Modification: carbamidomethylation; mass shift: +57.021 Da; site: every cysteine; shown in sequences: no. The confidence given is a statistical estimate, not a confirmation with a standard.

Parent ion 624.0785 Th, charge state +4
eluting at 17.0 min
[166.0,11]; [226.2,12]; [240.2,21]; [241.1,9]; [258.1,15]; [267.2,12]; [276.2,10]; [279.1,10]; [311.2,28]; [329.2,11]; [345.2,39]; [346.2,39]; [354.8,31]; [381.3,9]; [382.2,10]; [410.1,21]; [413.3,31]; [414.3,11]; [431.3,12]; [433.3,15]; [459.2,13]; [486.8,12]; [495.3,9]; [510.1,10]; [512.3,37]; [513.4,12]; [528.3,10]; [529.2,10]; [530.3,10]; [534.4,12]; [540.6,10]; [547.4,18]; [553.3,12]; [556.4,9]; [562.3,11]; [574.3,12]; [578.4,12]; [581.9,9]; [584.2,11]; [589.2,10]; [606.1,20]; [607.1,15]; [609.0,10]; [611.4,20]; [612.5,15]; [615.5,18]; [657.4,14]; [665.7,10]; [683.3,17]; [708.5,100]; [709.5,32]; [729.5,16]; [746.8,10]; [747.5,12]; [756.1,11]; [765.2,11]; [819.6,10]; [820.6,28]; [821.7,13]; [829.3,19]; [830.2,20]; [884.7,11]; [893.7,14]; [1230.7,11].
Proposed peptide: EQAVKTESKKPQSSEQPVVHEK (almost certain)
Mods: none; Chemical formula: C106H177N31O38; Error: -0.9 ppm; Intensity explained: 44%; Bonds covered: 10 of 21; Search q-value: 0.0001; From protein: Calpastatin (Cast, P51125); Position in protein: 108-129; Protein's organism: Mus musculus; Measured neutral mass: 2492.285 Da; Residues the ladder does not order: E1-Q2, V4-K5, E7-S14, E15-Q16, E21-K22
Fragment matches: b2-H2O+ (240.2), b2+ (258.1), y2+ (276.2), b3-H2O+ (311.2), b3+ (329.2), y6++ (354.8), y3+ (413.3), y3+ 13C (414.3), y4-NH3+ (495.3), y4+ (512.3), y4+ 13C (513.4), b5+ (556.4), y5+ (611.4), b6+ (657.4), y6+ (708.5), y6+ 13C (709.5), b14-H2O++ (756.1), b14++ (765.2), b15-H2O++ (820.6), b16-H2O++ (884.7), b16++ (893.7)

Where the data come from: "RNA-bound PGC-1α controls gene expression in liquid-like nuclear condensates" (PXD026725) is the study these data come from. Material from Mus musculus was analysed. enzyme=trypsin. Fragment m/z values are accurate only to about 0.5.